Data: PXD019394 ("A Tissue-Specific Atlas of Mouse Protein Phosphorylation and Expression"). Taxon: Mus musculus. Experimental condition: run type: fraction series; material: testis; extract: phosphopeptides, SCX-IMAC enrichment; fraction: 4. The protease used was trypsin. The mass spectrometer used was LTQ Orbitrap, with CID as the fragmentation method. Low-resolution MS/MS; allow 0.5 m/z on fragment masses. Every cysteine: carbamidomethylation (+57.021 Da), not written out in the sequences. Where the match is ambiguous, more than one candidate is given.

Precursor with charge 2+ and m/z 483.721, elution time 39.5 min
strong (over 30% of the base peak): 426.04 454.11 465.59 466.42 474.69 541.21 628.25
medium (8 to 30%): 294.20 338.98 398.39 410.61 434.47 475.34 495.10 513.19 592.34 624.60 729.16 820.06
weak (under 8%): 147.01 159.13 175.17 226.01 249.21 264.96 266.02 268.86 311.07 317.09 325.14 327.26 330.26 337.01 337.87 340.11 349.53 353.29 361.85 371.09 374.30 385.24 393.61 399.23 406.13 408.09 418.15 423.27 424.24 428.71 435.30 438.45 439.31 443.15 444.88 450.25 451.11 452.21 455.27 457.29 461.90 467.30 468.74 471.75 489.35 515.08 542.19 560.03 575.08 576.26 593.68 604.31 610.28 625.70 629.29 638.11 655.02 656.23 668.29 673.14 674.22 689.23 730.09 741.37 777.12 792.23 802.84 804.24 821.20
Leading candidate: [Gln->pyro-Glu]-QNLSSCFK 0.99
Modified residues: cyclisation to pyroglutamate on the N-terminus
Chemical formula: C41H63N11O14S
Matched intensity: 53%
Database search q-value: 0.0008
Residues whose order the peaks leave open: Q1-N2
Annotated peaks: y_1 (147.01) | y_2 (294.20) | y_3 (454.11) | y_4 (541.21) | y_5 (628.25) | y_6 (741.37) | y_6++ (371.09) | b_3 (338.98) | b_4 (426.04) | b_5 (513.19) | b_7 (820.06) | y_5-H2O (610.28) | b_4-H2O (408.09) | b_5-H2O (495.10) | a_3 (311.07) | p-H2O++ (474.69) | y_3 13C (455.27) | y_4 13C (542.19) | y_5 13C (629.29) | b_7 13C (821.20)